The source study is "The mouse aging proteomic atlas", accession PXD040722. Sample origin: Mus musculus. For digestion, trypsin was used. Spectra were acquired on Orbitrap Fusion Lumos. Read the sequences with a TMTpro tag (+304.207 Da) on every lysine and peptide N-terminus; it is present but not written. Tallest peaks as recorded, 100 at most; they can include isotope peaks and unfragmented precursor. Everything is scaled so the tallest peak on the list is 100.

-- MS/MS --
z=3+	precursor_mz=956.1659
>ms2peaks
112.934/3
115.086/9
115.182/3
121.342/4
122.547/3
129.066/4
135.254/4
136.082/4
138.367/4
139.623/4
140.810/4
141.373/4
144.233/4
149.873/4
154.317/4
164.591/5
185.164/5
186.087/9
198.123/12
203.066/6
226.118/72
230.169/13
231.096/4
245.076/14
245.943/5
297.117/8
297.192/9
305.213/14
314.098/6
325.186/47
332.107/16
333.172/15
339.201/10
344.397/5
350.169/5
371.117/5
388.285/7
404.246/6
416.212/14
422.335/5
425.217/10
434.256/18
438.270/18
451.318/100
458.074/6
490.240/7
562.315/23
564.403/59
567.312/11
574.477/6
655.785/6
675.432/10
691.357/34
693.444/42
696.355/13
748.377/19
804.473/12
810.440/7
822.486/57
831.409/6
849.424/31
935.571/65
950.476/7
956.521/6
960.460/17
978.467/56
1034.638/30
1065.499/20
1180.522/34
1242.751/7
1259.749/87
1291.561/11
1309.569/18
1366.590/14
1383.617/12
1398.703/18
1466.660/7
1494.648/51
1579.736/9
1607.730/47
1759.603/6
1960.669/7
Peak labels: y1 +K 451.318; y2 +L 564.403; y3 +E 693.444; y4 +E 822.486; y5 +L 935.571; y6 +V 1034.638; y8 +PQ 1259.749; b1 +E 434.256; b2 +Q 562.315; b3 +E 691.357; b4 +G 748.377; b5 +T 849.424; b6 +E 978.467; b7 +S 1065.499; b8 +D 1180.522; b9 +E 1309.569; b10 +G 1366.590; b11 +Q 1494.648; b12 +L 1607.730; y3-H2O 675.432; y4-H2O 804.473; b5-H2O 831.409; b6-H2O 960.460; b9-H2O 1291.561; a6 950.476; a11 1466.660; a12 1579.736; internal GQ 186.087; internal PQ-CO 198.123; internal SD 203.066; internal PQ 226.118; internal TE 231.096; internal DE 245.076; internal ESD-H2O 314.098; internal PQV 325.186; internal ESD 332.107; internal QLP 339.201; internal LPQV 438.270; internal PQVLE 567.312; internal PQVLEE 696.355; cleaved tag 305.213
Assignment: EQEGTESDEGQLPQVLEELK
Probability correct: 99%
Mods: only the fixed ones; Monoisotopic mass: 2865.4741 Da; Precursor error: +0.6 ppm; Backbone bonds with an ion: 18 of 19; Protein match: Obscurin (Obscn, A2AAJ9); Residues: 6197-6216; Observed mass: 2865.476 Da; Order not fixed by the main ion series: P13-Q14